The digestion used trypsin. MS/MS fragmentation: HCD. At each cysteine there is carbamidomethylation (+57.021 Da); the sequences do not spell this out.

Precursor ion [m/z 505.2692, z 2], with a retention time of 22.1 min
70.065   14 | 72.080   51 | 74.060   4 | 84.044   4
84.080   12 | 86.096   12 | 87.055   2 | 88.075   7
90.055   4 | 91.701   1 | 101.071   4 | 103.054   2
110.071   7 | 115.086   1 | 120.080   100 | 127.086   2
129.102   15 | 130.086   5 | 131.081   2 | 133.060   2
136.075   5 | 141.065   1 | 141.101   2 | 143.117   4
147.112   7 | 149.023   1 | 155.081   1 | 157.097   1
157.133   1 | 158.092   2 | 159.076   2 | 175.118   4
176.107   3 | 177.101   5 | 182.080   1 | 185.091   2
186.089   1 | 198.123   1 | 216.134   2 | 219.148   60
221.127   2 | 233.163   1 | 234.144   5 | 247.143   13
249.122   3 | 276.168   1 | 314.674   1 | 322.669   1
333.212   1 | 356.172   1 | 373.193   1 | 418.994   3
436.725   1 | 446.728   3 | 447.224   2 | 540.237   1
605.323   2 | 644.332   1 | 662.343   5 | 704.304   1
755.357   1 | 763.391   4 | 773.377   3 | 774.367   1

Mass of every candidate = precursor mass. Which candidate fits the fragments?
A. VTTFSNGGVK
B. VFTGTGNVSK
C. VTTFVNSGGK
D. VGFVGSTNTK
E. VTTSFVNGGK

The peptide is VFTGTGNVSK (B). Ion types: b and y; matched: 1 for A, 7 for B, 2 for C, 2 for D and 1 for E.

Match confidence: 0.99
Assigned peaks:
y1+ 147.112
y2+ 234.144
y3+ 333.212
y6+ 605.323
y7+ 662.343
y8+ 763.391
b2+ 247.143
y1-H2O+ 129.102
y1-NH3+ 130.086
y2-H2O+ 216.134
y7-H2O+ 644.332
y7-H2O++ 322.669
y8-H2O++ 373.193
y9-H2O++ 446.728
y9-NH3++ 447.224
a2+ 219.148
int TG-CO 131.081
int TG-H2O 141.065
int TG 159.076
int FT-CO 221.127
int FT 249.122
imm(V) 72.080
imm(T) 74.060
imm(K-NH3) 84.080
imm(N) 87.055
imm(F) 120.080